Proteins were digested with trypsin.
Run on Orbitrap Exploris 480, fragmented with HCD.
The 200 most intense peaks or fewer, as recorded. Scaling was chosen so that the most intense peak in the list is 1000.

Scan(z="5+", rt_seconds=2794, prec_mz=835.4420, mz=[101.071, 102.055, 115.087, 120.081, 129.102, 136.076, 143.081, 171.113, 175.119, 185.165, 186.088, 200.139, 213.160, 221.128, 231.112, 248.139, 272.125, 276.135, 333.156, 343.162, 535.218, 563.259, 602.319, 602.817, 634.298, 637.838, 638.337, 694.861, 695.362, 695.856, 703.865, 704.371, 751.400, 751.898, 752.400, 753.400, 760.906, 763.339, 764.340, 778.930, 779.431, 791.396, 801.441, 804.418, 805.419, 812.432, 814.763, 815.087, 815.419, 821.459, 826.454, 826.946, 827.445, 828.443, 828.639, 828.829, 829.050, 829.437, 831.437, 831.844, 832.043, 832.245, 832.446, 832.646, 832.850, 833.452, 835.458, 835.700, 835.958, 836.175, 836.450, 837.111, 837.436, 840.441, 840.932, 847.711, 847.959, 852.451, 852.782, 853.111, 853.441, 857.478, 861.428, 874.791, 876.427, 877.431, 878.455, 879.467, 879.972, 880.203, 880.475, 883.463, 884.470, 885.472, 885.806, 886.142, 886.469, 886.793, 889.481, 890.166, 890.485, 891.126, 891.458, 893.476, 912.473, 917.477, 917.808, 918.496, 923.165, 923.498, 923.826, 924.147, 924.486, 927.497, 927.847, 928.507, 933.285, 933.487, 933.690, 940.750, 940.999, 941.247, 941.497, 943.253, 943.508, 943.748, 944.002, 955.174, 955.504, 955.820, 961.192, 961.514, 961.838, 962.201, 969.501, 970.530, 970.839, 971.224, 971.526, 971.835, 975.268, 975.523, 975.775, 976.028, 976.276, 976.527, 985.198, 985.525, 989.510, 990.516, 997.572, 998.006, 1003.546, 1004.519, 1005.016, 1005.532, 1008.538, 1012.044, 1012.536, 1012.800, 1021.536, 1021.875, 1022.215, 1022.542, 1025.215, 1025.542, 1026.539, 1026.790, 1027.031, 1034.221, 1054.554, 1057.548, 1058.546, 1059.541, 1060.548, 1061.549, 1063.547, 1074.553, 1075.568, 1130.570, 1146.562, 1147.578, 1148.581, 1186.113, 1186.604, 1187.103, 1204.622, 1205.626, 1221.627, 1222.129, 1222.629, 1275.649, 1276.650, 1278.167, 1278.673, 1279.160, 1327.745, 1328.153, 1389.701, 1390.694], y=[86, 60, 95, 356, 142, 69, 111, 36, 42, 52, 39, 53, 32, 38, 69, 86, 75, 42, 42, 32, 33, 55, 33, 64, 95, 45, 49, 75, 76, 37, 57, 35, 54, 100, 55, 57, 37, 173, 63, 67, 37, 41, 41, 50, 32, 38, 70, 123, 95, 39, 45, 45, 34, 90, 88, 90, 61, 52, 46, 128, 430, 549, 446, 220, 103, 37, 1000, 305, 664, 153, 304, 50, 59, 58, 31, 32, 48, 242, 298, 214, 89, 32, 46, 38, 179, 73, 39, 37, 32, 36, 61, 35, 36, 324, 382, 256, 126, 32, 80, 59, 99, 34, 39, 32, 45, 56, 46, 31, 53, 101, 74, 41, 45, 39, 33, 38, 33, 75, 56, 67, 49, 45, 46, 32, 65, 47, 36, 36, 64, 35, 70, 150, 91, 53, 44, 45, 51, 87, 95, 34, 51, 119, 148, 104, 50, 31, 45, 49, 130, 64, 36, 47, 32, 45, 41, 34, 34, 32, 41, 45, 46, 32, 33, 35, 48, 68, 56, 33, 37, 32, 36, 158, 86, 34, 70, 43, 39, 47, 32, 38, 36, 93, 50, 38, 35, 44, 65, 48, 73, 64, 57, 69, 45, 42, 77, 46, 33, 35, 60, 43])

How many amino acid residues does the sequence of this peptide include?
37 amino acid residues.

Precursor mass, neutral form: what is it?
4172.174 Da. Working: subtract the proton mass 1.00728 from the m/z, then multiply by 5.

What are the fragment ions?
101.071 (a1) | 102.055 (imm E) | 120.081 (imm F) | 175.119 (y1) | 185.165 (internal-IV-28) | 186.088 (internal-AN) | 200.139 (internal-AK) | 213.160 (internal-IV) | 248.139 (a2) | 276.135 (b2) | 333.156 (internal-FAN) | 535.218 (b4-17) | 563.259 (y4) | 602.319 (b10-18(2+)) | 602.817 (b10-17(2+)) | 634.298 (y5) | 637.838 (b11-18(2+)) | 638.337 (b11-17(2+)) | 694.861 (b12-18(2+)) | 695.362 (b12-17(2+)) | 703.865 (b12(2+)) | 704.371 (b12(2+) isotope) | 751.400 (b13-18(2+)) | 751.898 (b13-17(2+)) | 752.400 (b13-17(2+) isotope) | 763.339 (y6) | 764.340 (y6 isotope) | 801.441 (b14-17(2+)) | 814.763 (y22(3+)) | 831.844 (prec-18(5+)) | 832.043 (prec-17(5+)) | 832.245 (prec-17(5+) isotope) | 832.446 (prec-17(5+) 2nd isotope) | 832.646 (prec-17(5+) 3rd isotope) | 852.451 (y23(3+)) | 852.782 (y23(3+) isotope) | 853.111 (y23(3+) 2nd isotope) | 853.441 (y23(3+) 3rd isotope) | 857.478 (b15-18(2+)) | 861.428 (b7-17) | 876.427 (y7) | 877.431 (y7 isotope) | 878.455 (b7) | 885.472 (y24(3+)) | 885.806 (y24(3+) isotope) | 886.142 (y24(3+) 2nd isotope) | 886.469 (y24(3+) 3rd isotope) | 890.485 (b24(3+)) | 923.165 (y25(3+)) | 923.498 (y25(3+) isotope) | 923.826 (y25(3+) 2nd isotope) | 961.192 (y26(3+)) | 989.510 (y8) | 990.516 (y8 isotope) | 1057.548 (b9-17) | 1058.546 (b9-17 isotope) | 1059.541 (b9-17 2nd isotope) | 1060.548 (y9) | 1061.549 (y9 isotope) | 1130.570 (y10-17) | 1147.578 (y10) | 1148.581 (y10 isotope) | 1186.113 (y21(2+)) | 1186.604 (y21(2+) isotope) | 1187.103 (y21(2+) 2nd isotope) | 1204.622 (b10-17) | 1205.626 (b10-17 isotope) | 1221.627 (b10) | 1222.629 (b10 isotope) | 1275.649 (y11) | 1276.650 (y11 isotope) | 1278.167 (y23(2+)) | 1278.673 (y23(2+) isotope) | 1389.701 (b12-17) | 1390.694 (b12-17 isotope)

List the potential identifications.
QFEFIRGPVFANIVLADEINRAPAKTQSALLEAMQER 99%

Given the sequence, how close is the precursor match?
Taking 835.4441 as the calculated m/z, the error equals -2.5 ppm.

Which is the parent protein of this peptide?
ATPase associated with various cellular activities AAA_3 (Amuc_2119, B2UPQ0), residues 109 to 145.

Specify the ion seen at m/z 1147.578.
m/z 1147.578 is labelled y10, which refers to the last 10 residues (SALLEAMQER), charge 1+.